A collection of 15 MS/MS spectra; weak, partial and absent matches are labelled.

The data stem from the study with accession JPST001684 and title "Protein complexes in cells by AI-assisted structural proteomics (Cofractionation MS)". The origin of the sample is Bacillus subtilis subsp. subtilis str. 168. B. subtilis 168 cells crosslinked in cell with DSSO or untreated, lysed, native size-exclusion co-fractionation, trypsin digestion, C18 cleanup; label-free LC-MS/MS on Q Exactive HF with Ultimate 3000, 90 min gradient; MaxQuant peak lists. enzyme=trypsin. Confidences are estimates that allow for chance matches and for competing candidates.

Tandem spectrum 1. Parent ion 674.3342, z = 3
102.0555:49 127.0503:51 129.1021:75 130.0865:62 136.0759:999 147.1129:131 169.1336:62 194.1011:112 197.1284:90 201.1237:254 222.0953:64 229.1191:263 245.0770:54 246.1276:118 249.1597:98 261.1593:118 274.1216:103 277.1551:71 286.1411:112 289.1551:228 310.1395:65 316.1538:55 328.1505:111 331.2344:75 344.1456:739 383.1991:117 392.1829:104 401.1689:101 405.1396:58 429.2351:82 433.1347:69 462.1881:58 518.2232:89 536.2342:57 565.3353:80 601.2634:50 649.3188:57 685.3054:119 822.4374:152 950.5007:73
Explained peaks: imm(E) at 102.0555 | y1-H2O+ at 129.1021 | y1-NH3+ at 130.0865 | imm(Y) at 136.0759 | y1+ at 147.1129 | a2+ at 246.1276 | b2+ at 274.1216 | int. PTE-H2O at 310.1395 | int. PTE at 328.1505 | y3+ at 331.2344 | y5+ at 565.3353 | b5+ at 601.2634 | int. PTELED at 685.3054 | y7+ at 822.4374 | y8+ at 950.5007
Peptide matches:
1. VC[+71.0371]PTELEDLQEQYAALK [90%]
Species: Bacillus subtilis

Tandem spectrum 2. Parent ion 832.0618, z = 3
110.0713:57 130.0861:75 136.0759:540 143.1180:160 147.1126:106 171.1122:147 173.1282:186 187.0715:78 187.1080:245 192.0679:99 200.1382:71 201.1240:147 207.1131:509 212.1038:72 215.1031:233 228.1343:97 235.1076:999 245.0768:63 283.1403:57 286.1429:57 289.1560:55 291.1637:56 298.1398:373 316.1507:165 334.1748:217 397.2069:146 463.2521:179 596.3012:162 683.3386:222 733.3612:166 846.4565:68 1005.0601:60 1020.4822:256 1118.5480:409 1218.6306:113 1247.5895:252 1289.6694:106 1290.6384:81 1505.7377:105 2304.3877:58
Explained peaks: imm(H) at 110.0713 | y1-NH3+ at 130.0861 | imm(Y) at 136.0759 | int. AV-CO at 143.1180 | y1+ at 147.1126 | int. AV at 171.1122 | int. AD at 187.0715 | a2+ at 207.1131 | int. PN at 212.1038 | b2+ at 235.1076 | int. DE at 245.0768 | int. PNA at 283.1403 | y3+ at 291.1637 | b3+ at 334.1748 | y6+ at 596.3012 | y7+ at 733.3612 | y8+ at 846.4565 | y9+ at 1020.4822 | y11+ at 1218.6306 | y12+ at 1289.6694 | y14+ at 1505.7377
Peptide matches:
1. YAVADEGPNASEAVVC[+71.0371]LHGFTGSK as its M+1 isotope [90%]
Species: Bacillus subtilis

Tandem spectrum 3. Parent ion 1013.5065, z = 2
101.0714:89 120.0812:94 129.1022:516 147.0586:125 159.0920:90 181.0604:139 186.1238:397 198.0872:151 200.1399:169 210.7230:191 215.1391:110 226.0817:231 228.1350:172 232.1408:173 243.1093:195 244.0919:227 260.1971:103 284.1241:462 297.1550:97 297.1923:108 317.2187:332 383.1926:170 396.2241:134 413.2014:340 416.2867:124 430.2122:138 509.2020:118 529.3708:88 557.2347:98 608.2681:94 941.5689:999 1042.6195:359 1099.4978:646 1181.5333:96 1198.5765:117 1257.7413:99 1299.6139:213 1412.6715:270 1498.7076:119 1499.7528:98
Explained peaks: imm(F) at 120.0812 | y1-H2O+ at 129.1022 | y9+ at 1099.4978 | y10-NH3+ at 1181.5333 | y10+ at 1198.5765 | y11+ at 1299.6139 | y12+ at 1412.6715
Peptide matches:
1. SIANEVITVPFN[+0.9840]DIDSYK [30%]

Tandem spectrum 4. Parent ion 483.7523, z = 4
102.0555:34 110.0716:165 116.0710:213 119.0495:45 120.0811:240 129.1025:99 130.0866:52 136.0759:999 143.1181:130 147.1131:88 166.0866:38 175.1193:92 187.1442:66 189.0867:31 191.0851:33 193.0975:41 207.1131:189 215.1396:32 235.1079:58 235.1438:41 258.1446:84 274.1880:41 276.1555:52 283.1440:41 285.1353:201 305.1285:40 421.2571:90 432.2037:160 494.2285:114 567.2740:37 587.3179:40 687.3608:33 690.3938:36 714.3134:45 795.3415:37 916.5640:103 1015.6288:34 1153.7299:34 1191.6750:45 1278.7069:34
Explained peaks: imm(E) at 102.0555 | imm(H) at 110.0716 | imm(F) at 120.0811 | y1-H2O+ at 129.1025 | y1-NH3+ at 130.0866 | imm(Y) at 136.0759 | y1+ at 147.1131 | a2+ at 207.1131 | b2+ at 235.1079 | y2-H2O+ at 258.1446 | y2+ at 276.1555 | y5+ at 690.3938 | y7+ at 916.5640 | y8+ at 1015.6288
Peptide matches:
1. AYVSEDDHVLLFR[+14.0157]PEK [35%]

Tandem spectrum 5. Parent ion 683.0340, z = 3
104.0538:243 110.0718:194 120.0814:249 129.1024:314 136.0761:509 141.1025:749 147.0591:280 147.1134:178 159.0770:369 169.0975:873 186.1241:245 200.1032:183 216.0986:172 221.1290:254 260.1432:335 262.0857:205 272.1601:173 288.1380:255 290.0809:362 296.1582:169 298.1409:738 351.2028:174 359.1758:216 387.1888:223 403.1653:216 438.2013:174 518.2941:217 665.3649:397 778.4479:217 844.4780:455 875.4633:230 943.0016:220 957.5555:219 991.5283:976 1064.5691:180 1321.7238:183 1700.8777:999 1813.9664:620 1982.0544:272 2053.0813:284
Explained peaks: none
Peptide matches: not identified

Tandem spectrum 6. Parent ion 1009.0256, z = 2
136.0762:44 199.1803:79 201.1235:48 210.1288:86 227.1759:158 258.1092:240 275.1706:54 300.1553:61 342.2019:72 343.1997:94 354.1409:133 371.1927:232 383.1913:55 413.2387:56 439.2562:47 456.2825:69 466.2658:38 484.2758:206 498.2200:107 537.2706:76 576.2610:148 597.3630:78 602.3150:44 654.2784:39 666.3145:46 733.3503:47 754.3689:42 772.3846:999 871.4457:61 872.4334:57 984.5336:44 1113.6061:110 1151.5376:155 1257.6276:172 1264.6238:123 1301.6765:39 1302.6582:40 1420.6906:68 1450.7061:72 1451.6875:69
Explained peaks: imm(Y) at 136.0762 | int. IL-CO at 199.1803 | int. IL at 227.1759 | b3+ at 258.1092 | y2+ at 275.1706 | int. ADI at 300.1553 | int. DIL at 342.2019 | a4+ at 343.1997 | b4+ at 371.1927 | int. PVGE at 383.1913 | int. ADIL at 413.2387 | a5+ at 456.2825 | b5-H2O+ at 466.2658 | b5+ at 484.2758 | int. PVGED at 498.2200 | y5+ at 576.2610 | b6+ at 597.3630 | y7-H2O+ at 754.3689 | y7+ at 772.3846 | y8+ at 871.4457 | y9+ at 984.5336 | y12+ at 1257.6276 | y13+ at 1420.6906
Peptide matches:
1. AADILLYGTDLVPVGEDQK [99%]
Species: Bacillus subtilis | Residues whose order the peaks leave open: A1-D3, G8-D10, P13-V14, G15-D17, Q18-K19

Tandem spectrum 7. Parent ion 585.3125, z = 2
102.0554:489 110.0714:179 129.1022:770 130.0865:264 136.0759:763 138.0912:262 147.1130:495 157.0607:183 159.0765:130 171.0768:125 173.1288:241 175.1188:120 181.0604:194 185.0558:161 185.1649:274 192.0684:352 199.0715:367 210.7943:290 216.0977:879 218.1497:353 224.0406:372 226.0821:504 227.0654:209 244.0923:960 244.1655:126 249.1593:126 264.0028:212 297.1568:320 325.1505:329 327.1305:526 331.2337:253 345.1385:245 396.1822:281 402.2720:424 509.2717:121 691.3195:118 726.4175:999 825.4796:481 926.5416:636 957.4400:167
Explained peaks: imm(E) at 102.0554 | y1-H2O+ at 129.1022 | y1-NH3+ at 130.0865 | y1+ at 147.1130 | a2+ at 216.0977 | y2+ at 218.1497 | b2-H2O+ at 226.0821 | b2-NH3+ at 227.0654 | b2+ at 244.0923 | int. VGN[-17.0265]A at 325.1505 | b3-H2O+ at 327.1305 | y3+ at 331.2337 | b3+ at 345.1385 | y4+ at 402.2720 | y8+ at 726.4175 | y9+ at 825.4796 | y10+ at 926.5416
Peptide matches:
1. NETVGN[-17.0265]AVALAK [70%]

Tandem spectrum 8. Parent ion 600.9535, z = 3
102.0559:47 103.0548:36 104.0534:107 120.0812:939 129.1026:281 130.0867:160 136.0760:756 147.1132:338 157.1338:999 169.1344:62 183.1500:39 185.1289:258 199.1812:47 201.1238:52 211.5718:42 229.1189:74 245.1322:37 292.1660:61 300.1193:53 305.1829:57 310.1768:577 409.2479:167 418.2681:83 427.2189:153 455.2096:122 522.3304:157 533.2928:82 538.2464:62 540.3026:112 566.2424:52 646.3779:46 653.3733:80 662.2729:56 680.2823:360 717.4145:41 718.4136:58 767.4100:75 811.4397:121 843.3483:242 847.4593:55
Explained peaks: imm(E) at 102.0559 | imm(M) at 104.0534 | imm(F) at 120.0812 | y1-H2O+ at 129.1026 | y1-NH3+ at 130.0867 | imm(Y) at 136.0760 | y1+ at 147.1132 | a2+ at 157.1338 | b2+ at 185.1289 | int. ML at 245.1322 | y2-H2O+ at 292.1660 | y2+ at 310.1768 | y3+ at 409.2479 | y4+ at 522.3304 | a5+ at 538.2464 | b5+ at 566.2424 | y5+ at 653.3733 | b6-H2O+ at 662.2729 | b6+ at 680.2823 | y7+ at 811.4397 | b7+ at 843.3483
Peptide matches:
1. ALLDENYFGTMLVYK + an aluminium ion in place of three protons (+23.958 Da) (site open) [90%]
Species: Bacillus subtilis

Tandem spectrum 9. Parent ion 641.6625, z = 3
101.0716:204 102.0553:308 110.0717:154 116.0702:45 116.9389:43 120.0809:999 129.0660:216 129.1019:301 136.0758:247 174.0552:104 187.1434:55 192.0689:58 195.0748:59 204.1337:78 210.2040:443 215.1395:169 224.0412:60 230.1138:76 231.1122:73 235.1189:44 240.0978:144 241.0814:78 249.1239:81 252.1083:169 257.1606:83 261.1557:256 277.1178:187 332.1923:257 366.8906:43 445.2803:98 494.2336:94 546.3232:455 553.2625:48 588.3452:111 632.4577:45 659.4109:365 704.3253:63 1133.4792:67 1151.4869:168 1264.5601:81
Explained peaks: imm(E) at 102.0553 | y1-H2O+ at 129.1019 | y2+ at 204.1337 | b4-NH3++ at 235.1189 | y3+ at 261.1557 | y4+ at 332.1923 | y5+ at 445.2803 | y6+ at 546.3232 | y7+ at 659.4109 | b5+ at 704.3253 | b10-H2O+ at 1133.4792 | b10+ at 1151.4869 | b11+ at 1264.5601
Peptide matches:
1. KDEIW[+31.9898]TSDSGLITIAGGK [35%]

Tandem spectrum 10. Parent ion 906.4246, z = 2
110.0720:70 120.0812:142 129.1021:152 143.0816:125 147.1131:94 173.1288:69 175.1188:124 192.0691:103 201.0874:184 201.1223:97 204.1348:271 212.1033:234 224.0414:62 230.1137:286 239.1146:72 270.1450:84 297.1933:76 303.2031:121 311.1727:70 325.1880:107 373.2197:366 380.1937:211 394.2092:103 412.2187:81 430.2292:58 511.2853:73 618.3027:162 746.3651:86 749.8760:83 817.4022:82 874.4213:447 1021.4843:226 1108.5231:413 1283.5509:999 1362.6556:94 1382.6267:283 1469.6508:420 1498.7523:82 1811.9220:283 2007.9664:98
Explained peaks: none
Peptide matches: no reliable match

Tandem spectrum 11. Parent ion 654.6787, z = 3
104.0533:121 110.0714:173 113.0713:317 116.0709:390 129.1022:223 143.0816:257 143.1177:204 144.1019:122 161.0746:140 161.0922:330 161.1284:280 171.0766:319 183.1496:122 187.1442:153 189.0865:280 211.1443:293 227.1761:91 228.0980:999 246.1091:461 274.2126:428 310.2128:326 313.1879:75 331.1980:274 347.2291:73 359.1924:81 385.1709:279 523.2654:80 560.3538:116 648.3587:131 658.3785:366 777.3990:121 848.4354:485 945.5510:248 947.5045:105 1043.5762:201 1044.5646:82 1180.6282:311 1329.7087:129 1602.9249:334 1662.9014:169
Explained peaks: imm(M) at 104.0533 | y1-H2O+ at 129.1022 | y3+ at 347.2291 | y6+ at 648.3587 | y7+ at 777.3990 | y8+ at 848.4354 | y9+ at 947.5045
Peptide matches:
1. MNKTELINAVAEASE[+14.0157]LSK [35%]

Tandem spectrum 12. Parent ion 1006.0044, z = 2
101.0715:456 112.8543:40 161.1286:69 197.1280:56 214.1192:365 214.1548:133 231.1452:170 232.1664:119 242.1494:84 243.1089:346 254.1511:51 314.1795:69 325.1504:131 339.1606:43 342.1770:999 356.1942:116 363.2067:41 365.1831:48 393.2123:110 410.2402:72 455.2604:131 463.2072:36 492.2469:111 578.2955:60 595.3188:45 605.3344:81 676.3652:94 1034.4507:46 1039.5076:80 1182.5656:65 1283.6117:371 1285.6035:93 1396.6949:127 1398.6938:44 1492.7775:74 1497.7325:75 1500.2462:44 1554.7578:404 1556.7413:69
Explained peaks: imm(Q) at 101.0715 | b2+ at 214.1192 | a3+ at 314.1795 | b3-NH3+ at 325.1504 | b3+ at 342.1770 | int. NQI at 356.1942 | y3+ at 365.1831 | b4+ at 455.2604 | b6-H2O+ at 595.3188 | y11+ at 1285.6035 | y12+ at 1398.6938 | y14+ at 1556.7413
Peptide matches:
1. VNQIGTLTE[+14.0157]TFDAIEM[+15.9949]AK [15%]
2. VNQIGTLTETFDAIE[+14.0157]M[+15.9949]AK [15%]
3. VNQIGTLTETFD[+14.0157]AIEM[+15.9949]AK [10%]

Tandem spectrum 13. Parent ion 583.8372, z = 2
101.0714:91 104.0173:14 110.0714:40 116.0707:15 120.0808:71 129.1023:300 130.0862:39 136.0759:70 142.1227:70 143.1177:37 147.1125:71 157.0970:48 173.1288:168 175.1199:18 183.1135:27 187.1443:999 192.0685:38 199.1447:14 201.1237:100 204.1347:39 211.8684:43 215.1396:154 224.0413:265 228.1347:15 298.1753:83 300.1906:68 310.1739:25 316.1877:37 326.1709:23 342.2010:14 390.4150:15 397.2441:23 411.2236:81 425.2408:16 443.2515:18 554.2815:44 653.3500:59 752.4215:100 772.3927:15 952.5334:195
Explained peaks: y1-H2O+ at 129.1023 | y1-NH3+ at 130.0862 | imm(Y) at 136.0759 | y1+ at 147.1125 | int. TV-CO at 173.1288 | int. TV-H2O at 183.1135 | a2+ at 187.1443 | int. VV at 199.1447 | int. TV at 201.1237 | b2+ at 215.1396 | b3-H2O+ at 298.1753 | int. TVV at 300.1906 | y2+ at 310.1739 | b3+ at 316.1877 | int. VVE[+14.0157] at 342.2010 | b4-H2O+ at 397.2441 | y3+ at 411.2236 | int. VVE[+14.0157]T at 443.2515 | y4+ at 554.2815 | y5+ at 653.3500 | y6+ at 752.4215 | y8+ at 952.5334
Peptide matches:
1. TITVVVE[+14.0157]TYK [90%]
Species: Bacillus subtilis | Residues whose order the peaks leave open: T1-I2

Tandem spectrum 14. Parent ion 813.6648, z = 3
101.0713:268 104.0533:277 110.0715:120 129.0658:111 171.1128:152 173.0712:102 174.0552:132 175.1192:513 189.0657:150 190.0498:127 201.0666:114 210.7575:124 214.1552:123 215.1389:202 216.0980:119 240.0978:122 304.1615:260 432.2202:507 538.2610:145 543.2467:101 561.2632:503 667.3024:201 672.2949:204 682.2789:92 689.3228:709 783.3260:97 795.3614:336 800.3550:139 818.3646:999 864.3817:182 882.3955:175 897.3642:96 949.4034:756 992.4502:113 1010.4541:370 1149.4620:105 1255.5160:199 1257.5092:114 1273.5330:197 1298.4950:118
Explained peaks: imm(Q) at 101.0713 | imm(M) at 104.0533 | imm(H) at 110.0715 | int. GA at 129.0658 | b2+ at 171.1128 | y1+ at 175.1192 | int. SQ at 216.0980 | y2+ at 304.1615 | y3+ at 432.2202 | b5+ at 538.2610 | y4-H2O+ at 543.2467 | y4+ at 561.2632 | b6+ at 667.3024 | y5-NH3+ at 672.2949 | y5+ at 689.3228 | b8+ at 795.3614 | y6-H2O+ at 800.3550 | y6+ at 818.3646 | b9-H2O+ at 864.3817 | b9+ at 882.3955 | y7+ at 949.4034 | b10-H2O+ at 992.4502 | b10+ at 1010.4541 | y8-H2O+ at 1149.4620
Peptide matches:
1. IGETHEGASQM[+15.9949]DW[+31.9898]MEQEQER [80%]
2. IGETHEGASQMDW[+31.9898]M[+15.9949]EQEQER [10%]
Species: Bacillus subtilis

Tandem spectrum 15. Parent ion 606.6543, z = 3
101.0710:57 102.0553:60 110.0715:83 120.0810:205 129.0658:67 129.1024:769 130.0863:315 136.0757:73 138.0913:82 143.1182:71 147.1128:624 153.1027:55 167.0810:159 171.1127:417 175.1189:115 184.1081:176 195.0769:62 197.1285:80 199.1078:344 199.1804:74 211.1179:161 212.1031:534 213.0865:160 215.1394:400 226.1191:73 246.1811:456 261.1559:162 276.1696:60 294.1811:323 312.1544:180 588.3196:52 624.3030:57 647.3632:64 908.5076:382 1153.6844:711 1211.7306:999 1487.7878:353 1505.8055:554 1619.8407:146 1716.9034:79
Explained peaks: imm(E) at 102.0553 | imm(F) at 120.0810 | y1-H2O+ at 129.1024 | y1-NH3+ at 130.0863 | y1+ at 147.1128 | a2+ at 171.1127 | b2+ at 199.1078 | y2-H2O+ at 276.1696 | y2+ at 294.1811 | int. PDV at 312.1544 | b6+ at 624.3030 | y10++ at 647.3632 | y12-H2O+ at 1487.7878 | y12+ at 1505.8055 | y13+ at 1619.8407 | y14+ at 1716.9034
Peptide matches:
1. TPNPDVLC[+71.0371]N[+0.9840]KEIKFK [65%]